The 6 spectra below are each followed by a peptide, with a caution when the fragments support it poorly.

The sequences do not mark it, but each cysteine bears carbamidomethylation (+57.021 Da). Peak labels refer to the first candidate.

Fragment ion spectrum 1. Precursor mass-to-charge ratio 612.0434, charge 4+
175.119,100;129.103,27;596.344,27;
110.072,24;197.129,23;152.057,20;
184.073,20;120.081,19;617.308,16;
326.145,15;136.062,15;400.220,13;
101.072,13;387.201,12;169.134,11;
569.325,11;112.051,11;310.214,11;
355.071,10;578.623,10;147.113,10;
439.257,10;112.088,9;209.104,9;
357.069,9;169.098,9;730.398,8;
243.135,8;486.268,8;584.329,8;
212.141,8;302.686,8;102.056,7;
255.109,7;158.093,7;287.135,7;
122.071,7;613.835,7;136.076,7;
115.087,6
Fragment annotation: none
Peptide candidates: no peptide assigned

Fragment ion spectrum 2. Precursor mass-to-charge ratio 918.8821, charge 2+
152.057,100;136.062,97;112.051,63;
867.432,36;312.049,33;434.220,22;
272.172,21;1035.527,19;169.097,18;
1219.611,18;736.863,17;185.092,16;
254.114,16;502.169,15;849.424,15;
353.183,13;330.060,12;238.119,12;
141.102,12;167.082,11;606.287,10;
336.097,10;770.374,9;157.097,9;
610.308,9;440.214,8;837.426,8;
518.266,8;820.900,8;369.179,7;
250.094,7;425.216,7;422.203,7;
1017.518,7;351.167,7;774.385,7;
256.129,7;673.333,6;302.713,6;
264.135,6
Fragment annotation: none
Peptide candidates: unknown

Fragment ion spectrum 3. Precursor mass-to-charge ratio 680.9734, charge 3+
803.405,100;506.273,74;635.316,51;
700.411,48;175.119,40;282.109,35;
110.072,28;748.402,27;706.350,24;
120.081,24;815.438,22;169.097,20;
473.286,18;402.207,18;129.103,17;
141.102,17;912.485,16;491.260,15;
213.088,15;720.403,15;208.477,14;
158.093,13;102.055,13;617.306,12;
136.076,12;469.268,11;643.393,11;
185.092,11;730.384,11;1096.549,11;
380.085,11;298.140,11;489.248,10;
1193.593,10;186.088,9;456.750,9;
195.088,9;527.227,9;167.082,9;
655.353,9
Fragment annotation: none
Peptide candidates: unknown

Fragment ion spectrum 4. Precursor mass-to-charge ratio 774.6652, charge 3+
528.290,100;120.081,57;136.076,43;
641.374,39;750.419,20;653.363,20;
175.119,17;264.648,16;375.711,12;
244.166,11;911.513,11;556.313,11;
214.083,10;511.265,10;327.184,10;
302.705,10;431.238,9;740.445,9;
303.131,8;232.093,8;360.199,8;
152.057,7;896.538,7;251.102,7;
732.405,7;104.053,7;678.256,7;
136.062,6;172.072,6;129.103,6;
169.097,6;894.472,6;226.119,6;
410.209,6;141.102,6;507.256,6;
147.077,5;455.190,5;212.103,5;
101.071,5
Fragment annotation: none
Peptide candidates: no confident match

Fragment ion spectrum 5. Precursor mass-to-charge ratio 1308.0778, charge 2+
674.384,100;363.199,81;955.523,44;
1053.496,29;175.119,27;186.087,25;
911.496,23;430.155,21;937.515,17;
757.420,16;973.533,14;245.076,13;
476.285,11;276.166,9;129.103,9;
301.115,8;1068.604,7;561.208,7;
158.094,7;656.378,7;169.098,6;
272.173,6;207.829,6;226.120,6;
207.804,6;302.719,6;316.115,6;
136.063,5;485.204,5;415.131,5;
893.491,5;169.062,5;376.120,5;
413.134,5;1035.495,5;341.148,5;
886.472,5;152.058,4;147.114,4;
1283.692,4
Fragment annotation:
158.094  a2
169.062  b2-17
175.119  y1
186.087  b2
245.076  DE internal
276.166  y2
301.115  b3
316.115  ADE internal
363.199  y3
376.120  DEM internal
413.134  b4-17
430.155  b4
476.285  y4
656.378  y6-18
674.384  y6
757.420  y7-98
955.523  y9-98
1035.495  y9-18
1053.496  y9
1068.604  y10-98
1283.692  y12-98
Peptide candidates: {"NADEMGDSVSDLSQLPTT(ph)PTISTR": "high"}
Explained intensity: 75%

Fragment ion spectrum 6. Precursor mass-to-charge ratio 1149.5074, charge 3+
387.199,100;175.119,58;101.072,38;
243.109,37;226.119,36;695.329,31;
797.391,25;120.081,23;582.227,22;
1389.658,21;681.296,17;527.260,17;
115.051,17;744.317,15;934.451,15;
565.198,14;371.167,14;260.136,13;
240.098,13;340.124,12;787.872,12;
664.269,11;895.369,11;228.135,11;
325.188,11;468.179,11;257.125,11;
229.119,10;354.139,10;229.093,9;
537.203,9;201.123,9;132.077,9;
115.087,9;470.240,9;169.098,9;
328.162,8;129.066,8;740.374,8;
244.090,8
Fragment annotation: none
Peptide candidates: no reliable match

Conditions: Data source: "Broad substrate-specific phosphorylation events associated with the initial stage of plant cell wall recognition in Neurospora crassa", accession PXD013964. Organism: Neurospora crassa. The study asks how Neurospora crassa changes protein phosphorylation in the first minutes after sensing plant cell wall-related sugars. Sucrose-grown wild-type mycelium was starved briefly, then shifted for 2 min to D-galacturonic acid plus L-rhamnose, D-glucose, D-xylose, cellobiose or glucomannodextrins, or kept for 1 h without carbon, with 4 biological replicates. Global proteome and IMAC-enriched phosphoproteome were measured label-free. Spectrometer: Q Exactive.